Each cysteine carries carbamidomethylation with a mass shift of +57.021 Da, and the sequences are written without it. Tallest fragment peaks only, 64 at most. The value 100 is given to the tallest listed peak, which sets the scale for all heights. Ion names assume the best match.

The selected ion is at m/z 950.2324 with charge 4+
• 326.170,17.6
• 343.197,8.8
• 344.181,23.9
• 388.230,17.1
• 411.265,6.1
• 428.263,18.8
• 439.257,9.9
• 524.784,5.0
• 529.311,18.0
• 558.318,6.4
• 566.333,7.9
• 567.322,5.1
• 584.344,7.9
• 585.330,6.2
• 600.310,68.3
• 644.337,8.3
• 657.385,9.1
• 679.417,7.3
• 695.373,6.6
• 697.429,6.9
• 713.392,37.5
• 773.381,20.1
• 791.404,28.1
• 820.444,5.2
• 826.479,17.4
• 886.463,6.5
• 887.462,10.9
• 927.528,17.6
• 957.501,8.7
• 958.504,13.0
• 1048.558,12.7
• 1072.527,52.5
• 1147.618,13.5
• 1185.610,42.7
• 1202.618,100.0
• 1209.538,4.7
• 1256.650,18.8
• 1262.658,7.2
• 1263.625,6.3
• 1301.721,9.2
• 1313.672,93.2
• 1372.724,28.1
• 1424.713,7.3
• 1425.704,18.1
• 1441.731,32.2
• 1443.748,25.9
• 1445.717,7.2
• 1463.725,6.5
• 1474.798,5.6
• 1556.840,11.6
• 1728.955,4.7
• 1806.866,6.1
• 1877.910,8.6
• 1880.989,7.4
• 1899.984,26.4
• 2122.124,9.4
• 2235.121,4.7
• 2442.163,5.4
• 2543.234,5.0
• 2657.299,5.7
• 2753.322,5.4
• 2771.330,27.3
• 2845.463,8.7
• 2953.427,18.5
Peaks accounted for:
| m/z | ion |
|---|---|
| 388.230 | y4 |
| 600.310 | y6 +PD |
| 713.392 | y7 +L |
| 826.479 | y8 +I |
| 927.528 | y9 +T |
| 2235.121 | y22 |
| 1424.713 | y28^2+ |
| 558.318 | b5 |
| 657.385 | b6 +V |
| 820.444 | b7 +Y |
| 1048.558 | b9 +EV |
| 524.784 | b9^2+ |
| 1147.618 | b10 +V |
| 1262.658 | b11 +D |
| 1463.725 | b13 +NS |
| 1806.866 | b16 +VDE |
| 1877.910 | b17 +A |
| 2442.163 | b23 |
| 2543.234 | b24 +T |
| 2771.330 | b26 +ID |
| 695.373 | y7-18 |
| 1202.618 | y24-17^2+ |
| 1445.717 | b13-18 |
| 773.381 | b14-17^2+ |
| 2753.322 | b26-18 |
| 2953.427 | b28-18 |
| 326.170 | internal-LPD |
| 439.257 | internal-ILPD |
First choice: GLHHLVYEVVDNSVDEALAGHADTIDVTILPDGGVR via the M+1 peak, almost certain, 99%
Mods: none | Molecular formula: C166H262N46O56 | Monoisotopic mass: 3795.9068 Da | Matched intensity: 44% | From protein: DNA gyrase subunit B (gyrBR2, A0ABY3Z3I6) | Location: 70-105 | Organism: Streptomyces rimosus | Observed mass: 3796.900 Da (M+1 peak) | Residues whose order the peaks leave open: G1-L5, N12-S13, D15-E16, L18-D23, I25-D26, P31-D32, G33-R36

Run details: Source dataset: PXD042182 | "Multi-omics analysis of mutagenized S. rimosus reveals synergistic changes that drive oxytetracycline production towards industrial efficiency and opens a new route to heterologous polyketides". The specimen is from Streptomyces rimosus subsp. rimosus. The sample: material: cells. Enzyme used for proteolysis: trypsin. Acquired on Q Exactive HF. Fragment peaks have been charge-reduced to 1+ wherever their charge could be determined.